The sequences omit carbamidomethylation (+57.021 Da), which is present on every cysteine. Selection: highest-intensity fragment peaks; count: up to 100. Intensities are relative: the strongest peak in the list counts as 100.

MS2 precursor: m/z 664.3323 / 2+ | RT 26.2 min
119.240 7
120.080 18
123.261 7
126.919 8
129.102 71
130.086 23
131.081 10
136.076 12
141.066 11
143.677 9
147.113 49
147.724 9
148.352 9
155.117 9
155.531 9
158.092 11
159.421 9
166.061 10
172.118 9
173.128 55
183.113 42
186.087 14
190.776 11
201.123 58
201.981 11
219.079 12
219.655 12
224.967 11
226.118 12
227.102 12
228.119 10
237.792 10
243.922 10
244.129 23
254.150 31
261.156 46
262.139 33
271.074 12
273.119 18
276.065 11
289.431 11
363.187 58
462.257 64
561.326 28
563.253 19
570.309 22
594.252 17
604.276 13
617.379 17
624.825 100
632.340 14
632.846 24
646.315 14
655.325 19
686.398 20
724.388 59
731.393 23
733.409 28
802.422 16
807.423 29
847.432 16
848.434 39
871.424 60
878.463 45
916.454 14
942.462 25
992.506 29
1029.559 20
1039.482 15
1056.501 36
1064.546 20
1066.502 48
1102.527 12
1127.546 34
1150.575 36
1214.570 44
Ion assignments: 147.113 is y_1 +K; 262.139 is y_2 +D; 363.187 is y_3 +T; 462.257 is y_4 +V; 561.326 is y_5 +V; 724.388 is y_6 +Y; 871.424 is y_7 +M(+15.99); 942.462 is y_8 +A; 1056.501 is y_9 +N; 1127.546 is y_10 +A; 1214.570 is y_11 +S; 201.123 is b_2 +IS; 604.276 is b_6; 129.102 is y_1-H2O; 130.086 is y_1-NH3; 244.129 is y_2-H2O; 807.423 is y_7-CH4SO; 878.463 is y_8-CH4SO; 992.506 is y_9-CH4SO; 1039.482 is y_9-NH3; 1150.575 is y_11-CH4SO; 183.113 is b_2-H2O; 254.150 is b_3-H2O; 173.128 is a_2; 655.325 is precursor-H2O 2+; 158.092 is AN-CO internal; 186.087 is AN internal; 219.079 is AM(+15.99) internal; 273.119 is SAN internal; 136.076 is imm Y
Best match: ISANAM(+15.99)YVVTDK [99%]
Formula: C57H94N14O20S
Mass error: +0.8 ppm
Backbone bonds with an ion: 11 of 11
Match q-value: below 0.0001
Stretches of unproven order: none

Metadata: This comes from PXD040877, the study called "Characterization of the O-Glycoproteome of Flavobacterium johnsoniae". In terms of species, the sample is from Flavobacterium johnsoniae UW101. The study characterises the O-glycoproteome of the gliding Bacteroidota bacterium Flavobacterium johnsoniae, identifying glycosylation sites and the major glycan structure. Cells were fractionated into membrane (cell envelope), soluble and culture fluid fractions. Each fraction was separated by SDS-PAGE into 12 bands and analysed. Conditions of this sample: strain: UW101; extract: SDS-PAGE gel bands, trypsin digest. Digest: trypsin. The experiment used Orbitrap Fusion Lumos as its mass spectrometer.